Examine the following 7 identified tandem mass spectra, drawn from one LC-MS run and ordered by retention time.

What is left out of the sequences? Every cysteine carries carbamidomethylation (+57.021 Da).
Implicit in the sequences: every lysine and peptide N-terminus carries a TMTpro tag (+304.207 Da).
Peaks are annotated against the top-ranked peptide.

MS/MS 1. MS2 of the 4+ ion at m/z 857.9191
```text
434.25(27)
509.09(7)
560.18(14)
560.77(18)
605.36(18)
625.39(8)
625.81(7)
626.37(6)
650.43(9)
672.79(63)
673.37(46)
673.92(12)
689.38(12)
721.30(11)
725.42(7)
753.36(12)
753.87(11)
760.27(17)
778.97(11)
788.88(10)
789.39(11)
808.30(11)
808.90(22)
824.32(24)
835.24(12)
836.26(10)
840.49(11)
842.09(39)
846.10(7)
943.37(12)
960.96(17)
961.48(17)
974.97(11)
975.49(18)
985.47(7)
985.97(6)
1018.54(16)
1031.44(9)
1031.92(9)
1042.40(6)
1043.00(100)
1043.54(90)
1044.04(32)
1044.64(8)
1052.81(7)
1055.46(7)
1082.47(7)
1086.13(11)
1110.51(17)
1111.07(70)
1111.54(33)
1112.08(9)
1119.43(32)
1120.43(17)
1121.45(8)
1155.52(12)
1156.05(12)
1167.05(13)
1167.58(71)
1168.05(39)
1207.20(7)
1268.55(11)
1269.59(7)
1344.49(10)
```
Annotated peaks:
434.25  b1
560.18  y9++ or a3
650.43  y14+++
672.79  y11++
689.38  y5 or b4
721.30  y16+++ or y12-H2O++
760.27  b5
974.97  y14++
985.47  b13++
1031.44  y15++
1043.00  b14++
1082.47  b15-H2O++
1119.43  y9
1120.43  y9 M+1
1155.52  b16++
1268.55  b9
1269.59  b9 M+1
1344.49  y11
Peptide call: EPGTAYDDDVLGKDPQPADM[Oxidation]DHYVR
Match probability: 90%
Calculated monoisotopic mass: 3427.6487 Da
Backbone bonds with an ion: 8 of 24

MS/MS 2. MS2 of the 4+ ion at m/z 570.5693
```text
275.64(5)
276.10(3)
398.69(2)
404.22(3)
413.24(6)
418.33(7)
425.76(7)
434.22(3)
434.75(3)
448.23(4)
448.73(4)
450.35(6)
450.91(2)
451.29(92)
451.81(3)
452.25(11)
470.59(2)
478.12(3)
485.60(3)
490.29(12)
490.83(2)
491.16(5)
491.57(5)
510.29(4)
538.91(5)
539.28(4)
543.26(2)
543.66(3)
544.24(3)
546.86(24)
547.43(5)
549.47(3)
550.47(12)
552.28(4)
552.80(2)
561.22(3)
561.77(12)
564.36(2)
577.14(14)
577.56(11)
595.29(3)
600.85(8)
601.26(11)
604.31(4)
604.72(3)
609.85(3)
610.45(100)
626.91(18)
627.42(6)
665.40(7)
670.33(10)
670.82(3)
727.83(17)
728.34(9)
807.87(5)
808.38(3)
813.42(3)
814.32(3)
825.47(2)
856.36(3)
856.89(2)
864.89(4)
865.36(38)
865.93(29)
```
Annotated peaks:
418.33  b1
451.29  y1
490.29  b3++
546.86  b4++
550.47  y2
626.91  b5++
665.40  y3
670.33  b6++
727.83  b7++
825.47  y4
865.36  b9++
Peptide call: IKELCSDCDVK
Match probability: 99%
Calculated monoisotopic mass: 2278.2483 Da
Backbone bonds with an ion: 9 of 10

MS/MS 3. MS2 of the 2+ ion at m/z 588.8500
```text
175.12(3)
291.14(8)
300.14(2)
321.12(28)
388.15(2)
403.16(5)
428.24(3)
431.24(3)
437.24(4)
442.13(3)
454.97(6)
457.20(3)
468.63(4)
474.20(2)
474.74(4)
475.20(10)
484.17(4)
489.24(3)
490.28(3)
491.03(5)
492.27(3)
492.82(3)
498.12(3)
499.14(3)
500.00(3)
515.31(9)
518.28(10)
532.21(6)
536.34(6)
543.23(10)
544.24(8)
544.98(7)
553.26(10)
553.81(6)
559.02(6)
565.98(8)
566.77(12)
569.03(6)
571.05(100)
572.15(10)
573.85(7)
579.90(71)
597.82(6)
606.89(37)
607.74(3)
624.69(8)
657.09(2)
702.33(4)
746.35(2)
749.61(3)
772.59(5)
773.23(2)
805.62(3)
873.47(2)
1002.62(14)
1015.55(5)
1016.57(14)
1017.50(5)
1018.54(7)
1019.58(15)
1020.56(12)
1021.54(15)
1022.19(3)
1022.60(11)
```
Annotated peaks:
175.12  y1
388.15  y3-NH3
457.20  b2-H2O
475.20  b2
518.28  y4
579.90  prec-H2O++
702.33  y6
772.59  b5
873.47  b6
1002.62  b7
Peptide call: GLPSLTER
Match probability: 99%
Calculated monoisotopic mass: 1175.6835 Da
Backbone bonds with an ion: 5 of 7

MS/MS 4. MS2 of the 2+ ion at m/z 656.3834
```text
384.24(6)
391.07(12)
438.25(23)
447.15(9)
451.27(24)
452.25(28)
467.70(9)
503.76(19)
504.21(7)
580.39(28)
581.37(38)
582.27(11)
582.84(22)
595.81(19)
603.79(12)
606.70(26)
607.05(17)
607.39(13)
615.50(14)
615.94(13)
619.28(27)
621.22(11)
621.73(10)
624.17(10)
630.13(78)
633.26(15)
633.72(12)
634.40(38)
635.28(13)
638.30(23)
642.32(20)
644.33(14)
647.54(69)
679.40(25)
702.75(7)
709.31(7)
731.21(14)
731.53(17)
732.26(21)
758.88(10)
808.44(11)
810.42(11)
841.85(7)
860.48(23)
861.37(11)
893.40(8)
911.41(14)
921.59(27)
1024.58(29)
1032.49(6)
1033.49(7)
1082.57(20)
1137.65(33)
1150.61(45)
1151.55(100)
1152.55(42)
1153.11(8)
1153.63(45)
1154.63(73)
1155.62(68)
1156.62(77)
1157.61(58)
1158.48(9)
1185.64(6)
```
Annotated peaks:
384.24  y3-NH3
452.25  b1
581.37  b2
582.27  b2 M+1
647.54  prec-H2O++
709.31  b3
731.53  y6
810.42  b4
860.48  y7
861.37  y7 M+1
893.40  b5-H2O
911.41  b5
1024.58  b6
1137.65  b7
Peptide call: FEQTTLLR
Match probability: 90%
Calculated monoisotopic mass: 1310.7519 Da
Backbone bonds with an ion: 7 of 7

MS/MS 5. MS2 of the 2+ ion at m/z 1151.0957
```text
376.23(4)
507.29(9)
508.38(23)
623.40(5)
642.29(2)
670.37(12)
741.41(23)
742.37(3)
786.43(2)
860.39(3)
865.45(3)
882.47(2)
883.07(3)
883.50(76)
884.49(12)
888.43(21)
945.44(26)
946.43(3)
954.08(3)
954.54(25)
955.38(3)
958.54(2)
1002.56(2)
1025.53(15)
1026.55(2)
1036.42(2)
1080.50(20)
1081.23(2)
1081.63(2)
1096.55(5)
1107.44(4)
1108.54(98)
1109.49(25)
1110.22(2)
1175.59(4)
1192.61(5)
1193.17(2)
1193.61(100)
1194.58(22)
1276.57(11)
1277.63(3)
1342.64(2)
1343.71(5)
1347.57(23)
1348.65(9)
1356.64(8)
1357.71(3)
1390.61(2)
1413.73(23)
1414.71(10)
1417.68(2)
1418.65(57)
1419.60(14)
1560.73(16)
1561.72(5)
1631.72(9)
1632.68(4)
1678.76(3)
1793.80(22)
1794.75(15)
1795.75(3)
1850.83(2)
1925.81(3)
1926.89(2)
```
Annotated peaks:
376.23  b1
507.29  b2
508.38  y2
623.40  y3
642.29  a3
670.37  b3
741.41  b4
742.37  b4 M+1
786.43  y4
860.39  a5
865.45  y5-H2O
883.50  y5
884.49  y5 M+1
888.43  b5
945.44  b6
946.43  b6 M+1
954.54  y6
955.38  y6 M+1
1025.53  y7
1026.55  y7 M+1
1080.50  a7
1096.55  y8
1108.54  b7
1109.49  b7 M+1
1175.59  y9-H2O
1193.61  y9
1194.58  y9 M+1
1276.57  b9
1277.63  b9 M+1
1347.57  b10
1348.65  b10 M+1
1356.64  y10
1357.71  y10 M+1
1390.61  a11
1413.73  y11
1414.71  y11 M+1
1418.65  b11
1419.60  b11 M+1
1560.73  y12
1561.72  y12 M+1
1631.72  y13
1632.68  y13 M+1
1678.76  b13
1793.80  b14
1794.75  b14 M+1
1850.83  b15
1925.81  y15
1926.89  y15 M+1
Peptide call: AMYAFGYPAAAPYDGK
Match probability: 99%
Calculated monoisotopic mass: 2300.1797 Da
Backbone bonds with an ion: 15 of 15

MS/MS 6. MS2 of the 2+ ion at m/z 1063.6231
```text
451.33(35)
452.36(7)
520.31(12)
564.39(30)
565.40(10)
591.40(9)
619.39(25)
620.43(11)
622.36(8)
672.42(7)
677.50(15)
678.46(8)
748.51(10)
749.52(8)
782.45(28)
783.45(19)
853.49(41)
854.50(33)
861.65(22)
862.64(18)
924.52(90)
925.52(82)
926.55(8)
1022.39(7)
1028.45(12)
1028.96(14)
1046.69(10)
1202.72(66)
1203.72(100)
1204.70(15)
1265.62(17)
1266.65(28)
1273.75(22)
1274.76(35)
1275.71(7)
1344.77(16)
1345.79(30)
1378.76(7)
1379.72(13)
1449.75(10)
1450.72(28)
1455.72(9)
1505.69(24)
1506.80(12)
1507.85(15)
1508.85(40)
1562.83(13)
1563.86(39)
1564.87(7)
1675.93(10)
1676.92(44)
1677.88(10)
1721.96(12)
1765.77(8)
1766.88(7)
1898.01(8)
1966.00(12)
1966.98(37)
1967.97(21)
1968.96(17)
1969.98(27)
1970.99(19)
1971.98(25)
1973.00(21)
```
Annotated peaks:
451.33  y1
452.36  y1 M+1
520.31  b2
564.39  y2
565.40  y2 M+1
591.40  a3
619.39  b3
620.43  b3 M+1
677.50  y3
678.46  y3 M+1
748.51  y4
782.45  b4
853.49  b5
861.65  y5
924.52  b6
1202.72  y8
1265.62  b9
1273.75  y9
1344.77  y10
1378.76  b10
1449.75  b11
1507.85  y11
1562.83  b12
1675.93  b13
Peptide call: TNVYAAPEDLAIIK
Match probability: 99%
Calculated monoisotopic mass: 2125.2280 Da
Backbone bonds with an ion: 10 of 13

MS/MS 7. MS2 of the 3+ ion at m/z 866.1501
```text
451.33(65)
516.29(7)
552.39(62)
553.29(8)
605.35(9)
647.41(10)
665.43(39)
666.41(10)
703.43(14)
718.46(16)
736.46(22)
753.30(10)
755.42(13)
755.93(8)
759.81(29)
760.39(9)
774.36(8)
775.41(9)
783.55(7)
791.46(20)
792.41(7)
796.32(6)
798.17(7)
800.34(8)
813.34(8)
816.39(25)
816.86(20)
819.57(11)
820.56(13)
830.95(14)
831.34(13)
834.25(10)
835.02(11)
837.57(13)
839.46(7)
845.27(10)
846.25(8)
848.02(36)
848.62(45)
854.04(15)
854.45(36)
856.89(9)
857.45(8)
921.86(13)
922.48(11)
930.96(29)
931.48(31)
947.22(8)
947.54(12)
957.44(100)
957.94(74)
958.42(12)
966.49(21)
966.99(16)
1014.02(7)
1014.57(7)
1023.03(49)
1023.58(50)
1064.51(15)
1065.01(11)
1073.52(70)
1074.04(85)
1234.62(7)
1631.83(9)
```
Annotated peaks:
451.33  y1
552.39  y2
553.29  y2 M+1
647.41  y3-H2O
665.43  y3
666.41  y3 M+1
703.43  b11++
718.46  y10++ or y4-H2O
736.46  y4
759.81  b12++
774.36  b5-NH3
791.46  b5
792.41  b5 M+1
816.39  b13++
819.57  y5-H2O
820.56  y5-NH3
837.57  y5
931.48  b15++
947.54  y6-H2O or a7
957.44  b16-H2O++ or b7-H2O
966.49  b16++
1014.02  b17-H2O++
1023.03  b17++
1074.04  b18++
1631.83  b13
Peptide call: SLTANPSDAEDLLQTALTK
Match probability: 90%
Calculated monoisotopic mass: 2595.4253 Da
Backbone bonds with an ion: 9 of 18

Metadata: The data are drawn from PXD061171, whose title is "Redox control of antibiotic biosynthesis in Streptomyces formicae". Sample from Streptomyces formicae. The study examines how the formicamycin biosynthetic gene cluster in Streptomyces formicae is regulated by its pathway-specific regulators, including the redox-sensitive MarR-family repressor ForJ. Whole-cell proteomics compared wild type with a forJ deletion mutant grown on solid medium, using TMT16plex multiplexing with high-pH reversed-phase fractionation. Recorded for this sample: material: whole-cell biomass; medium: SFM agar; time: 5 days growth. The sample was digested using trypsin. Spectra were recorded on Orbitrap Eclipse using CID fragmentation. MS2 resolution: low (0.5 m/z tolerance).